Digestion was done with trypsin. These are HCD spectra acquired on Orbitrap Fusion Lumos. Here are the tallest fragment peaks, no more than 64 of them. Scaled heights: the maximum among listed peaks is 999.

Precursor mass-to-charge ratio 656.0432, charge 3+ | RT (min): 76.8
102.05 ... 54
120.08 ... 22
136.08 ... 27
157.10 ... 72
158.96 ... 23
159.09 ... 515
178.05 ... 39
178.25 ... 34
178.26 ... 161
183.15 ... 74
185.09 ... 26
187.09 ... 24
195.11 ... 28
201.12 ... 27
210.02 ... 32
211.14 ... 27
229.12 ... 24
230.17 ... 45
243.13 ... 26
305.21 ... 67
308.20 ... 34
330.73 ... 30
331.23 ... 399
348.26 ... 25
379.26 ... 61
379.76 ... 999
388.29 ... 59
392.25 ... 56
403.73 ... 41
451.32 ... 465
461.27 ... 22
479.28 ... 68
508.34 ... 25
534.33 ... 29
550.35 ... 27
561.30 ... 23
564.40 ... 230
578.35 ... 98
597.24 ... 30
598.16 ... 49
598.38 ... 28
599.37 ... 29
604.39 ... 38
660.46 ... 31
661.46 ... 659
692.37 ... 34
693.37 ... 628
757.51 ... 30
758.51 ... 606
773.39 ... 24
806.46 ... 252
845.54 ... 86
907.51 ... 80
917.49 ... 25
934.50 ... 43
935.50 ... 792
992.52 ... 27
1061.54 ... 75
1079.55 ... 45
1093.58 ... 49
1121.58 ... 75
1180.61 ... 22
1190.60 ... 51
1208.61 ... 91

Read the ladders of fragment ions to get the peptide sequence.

The uncharged mass of the precursor at m/z 656.0432 (3+) is 1965.108 Da.

y ladder (C-terminus first), start = water + proton (19.018):
y1 451.32: +432.30 = K(+304.21)
y2 564.40: +113.08 = L/I
y3 661.46: +97.06 = P
y4 758.51: +97.05 = P
y5 845.54: +87.03 = S
The whole peptide (MH+) lies 1120.58 above the last y ion, matching a stretch that the mass alone does not identify

The b ions, taken from the N-terminus, build up from a proton (1.007):
b1 392.25: +391.24 = S with the terminal +304.21
b2 479.28: +87.03 = S
b3 578.35: +99.07 = V
b4 693.37: +115.02 = D
b5 806.46: +113.09 = L/I
b6 935.50: +129.04 = E
b7 1121.58: +186.08 = W
b8 1208.61: +87.03 = S

Matched peptide: [TMTpro]-SSVDLEWSPPLK[TMTpro]. Calculated mass: 1965.107 Da. The mass differences alone cannot distinguish L from I.

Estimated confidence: 0.99
Labelled peaks:
- 451.32: y1
- 564.40: y2
- 661.46: y3
- 331.23: y3 2+
- 758.51: y4
- 379.76: y4 2+
- 845.54: y5
- 392.25: b1
- 479.28: b2
- 578.35: b3
- 693.37: b4
- 806.46: b5
- 935.50: b6
- 1121.58: b7
- 1208.61: b8
- 461.27: b2-H2O
- 917.49: b6-H2O
- 1190.60: b8-H2O
- 550.35: a3
- 907.51: a6
- 1093.58: a7
- 157.10: int(SP-CO)
- 183.15: int(PL-CO)
- 185.09: int(SP)
- 195.11: int(PP)
- 201.12: int(DL-CO)
- 211.14: int(PL)
- 229.12: int(DL)
- 243.13: int(LE)
- 308.20: int(PPL)
- 102.05: immonium E
- 159.09: immonium W
- 305.21: tag ion